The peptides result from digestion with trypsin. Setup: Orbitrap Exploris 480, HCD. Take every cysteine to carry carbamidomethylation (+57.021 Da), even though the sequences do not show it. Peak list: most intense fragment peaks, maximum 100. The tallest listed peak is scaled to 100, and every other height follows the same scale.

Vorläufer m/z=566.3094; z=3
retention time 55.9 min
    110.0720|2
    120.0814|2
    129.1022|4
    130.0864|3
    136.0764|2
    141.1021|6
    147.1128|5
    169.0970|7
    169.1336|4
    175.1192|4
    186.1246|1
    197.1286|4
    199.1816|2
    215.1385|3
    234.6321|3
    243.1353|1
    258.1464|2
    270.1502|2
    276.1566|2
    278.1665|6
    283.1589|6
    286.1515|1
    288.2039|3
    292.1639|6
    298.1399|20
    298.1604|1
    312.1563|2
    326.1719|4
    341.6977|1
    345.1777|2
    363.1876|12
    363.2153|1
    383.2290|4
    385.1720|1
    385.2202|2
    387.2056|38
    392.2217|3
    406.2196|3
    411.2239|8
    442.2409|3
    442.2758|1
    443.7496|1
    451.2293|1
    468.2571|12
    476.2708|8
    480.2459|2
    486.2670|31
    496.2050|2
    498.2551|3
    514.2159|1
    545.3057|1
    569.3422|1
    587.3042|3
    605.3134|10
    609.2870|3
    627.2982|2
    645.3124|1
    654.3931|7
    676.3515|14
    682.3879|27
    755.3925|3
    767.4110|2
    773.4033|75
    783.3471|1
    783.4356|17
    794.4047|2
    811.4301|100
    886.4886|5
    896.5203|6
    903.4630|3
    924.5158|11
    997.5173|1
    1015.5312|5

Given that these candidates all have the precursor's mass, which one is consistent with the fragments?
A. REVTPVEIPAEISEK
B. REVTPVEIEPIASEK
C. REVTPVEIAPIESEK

Candidate A. Matched b and y ions stand at 20 for A, 17 for B and 18 for C.

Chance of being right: 0.99
Fragment annotation: 147.1128: y1; 276.1566: y2; 363.1876: y3; 476.2708: y4; 605.3134: y5; 676.3515: y6; 773.4033: y7; 387.2056: y7^2+; 886.4886: y8; 443.7496: y8^2+; 1015.5312: y9; 286.1515: b2; 385.2202: b3; 486.2670: b4; 292.1639: b5^2+; 682.3879: b6; 341.6977: b6^2+; 811.4301: b7; 406.2196: b7^2+; 924.5158: b8; 129.1022: y1-H2O; 130.0864: y1-NH3; 258.1464: y2-H2O; 345.1777: y3-H2O; 587.3042: y5-H2O; 755.3925: y7-H2O; 997.5173: y9-H2O; 468.2571: b4-H2O; 234.6321: b4-H2O^2+; 283.1589: b5-H2O^2+; 794.4047: b7-NH3; 654.3931: a6; 783.4356: a7; 896.5203: a8; 141.1021: int(PA-CO); 169.0970: int(PA); 169.1336: int(PV-CO); 197.1286: int(PV); 215.1385: int(EI-CO); 243.1353: int(EI); 298.1399: int(PAE); 326.1719: int(PVE); 411.2239: int(EIPA); 498.2551: int(PAEIS); 627.2982: int(PAEISE)